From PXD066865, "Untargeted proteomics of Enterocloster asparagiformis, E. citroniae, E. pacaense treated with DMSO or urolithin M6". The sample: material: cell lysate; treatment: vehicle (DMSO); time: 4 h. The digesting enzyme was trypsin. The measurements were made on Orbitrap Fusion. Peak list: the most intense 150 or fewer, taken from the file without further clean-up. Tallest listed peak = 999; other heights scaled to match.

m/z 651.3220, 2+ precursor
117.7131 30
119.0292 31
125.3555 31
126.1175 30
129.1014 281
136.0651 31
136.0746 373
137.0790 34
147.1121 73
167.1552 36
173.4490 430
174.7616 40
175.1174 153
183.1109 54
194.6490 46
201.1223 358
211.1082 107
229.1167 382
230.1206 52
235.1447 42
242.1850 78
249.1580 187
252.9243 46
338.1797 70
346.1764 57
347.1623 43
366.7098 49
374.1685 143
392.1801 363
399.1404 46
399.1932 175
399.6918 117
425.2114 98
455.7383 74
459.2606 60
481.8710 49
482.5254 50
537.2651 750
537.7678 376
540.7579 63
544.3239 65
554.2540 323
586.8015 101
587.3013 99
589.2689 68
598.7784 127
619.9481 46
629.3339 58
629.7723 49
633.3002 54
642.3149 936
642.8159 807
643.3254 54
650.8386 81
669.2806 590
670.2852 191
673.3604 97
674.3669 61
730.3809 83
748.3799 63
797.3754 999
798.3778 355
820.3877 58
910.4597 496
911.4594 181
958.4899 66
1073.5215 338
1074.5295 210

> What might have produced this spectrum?
EVYIKDESYR - 99%

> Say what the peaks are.
175.1174 [y1]; 338.1797 [y2]; 425.2114 [y3]; 554.2540 [y4]; 669.2806 [y5]; 797.3754 [y6]; 399.1932 [y6(2+)]; 910.4597 [y7]; 455.7383 [y7(2+)]; 1073.5215 [y8]; 537.2651 [y8(2+)]; 586.8015 [y9(2+)]; 229.1167 [b2]; 392.1801 [b3]; 748.3799 [b6]; 211.1082 [b2-H2O]; 374.1685 [b3-H2O]; 730.3809 [b6-H2O]; 201.1223 [a2]; 642.3149 [prec-H2O(2+)]; 242.1850 [int. IK]; 136.0746 [immonium Y]; 137.0790 [immonium Y+i]; 230.1206 [b2+i]; 399.6918 [y6(2+)+i]; 537.7678 [y8(2+)+i]; 587.3013 [y9(2+)+i]; 642.8159 [prec-H2O(2+)+i]; 670.2852 [y5+i]; 798.3778 [y6+i]; 911.4594 [y7+i]; 1074.5295 [y8+i]

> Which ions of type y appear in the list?
y1, y2, y3, y4, y5, y6, y7, y8 and y9.

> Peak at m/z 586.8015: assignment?
The peak at m/z 586.8015 is the ion y9(2+), which here means the last 9 residues (VYIKDESYR), charge 2+.

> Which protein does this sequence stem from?
Diaminopropionate ammonia-lyase family (CLOSTASPAR_03224, C0D1T5, [Clostridium] asparagiforme), residues 59 to 68.

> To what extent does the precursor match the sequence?
The mass error is -0.4 ppm, as the calculated m/z is 651.3222.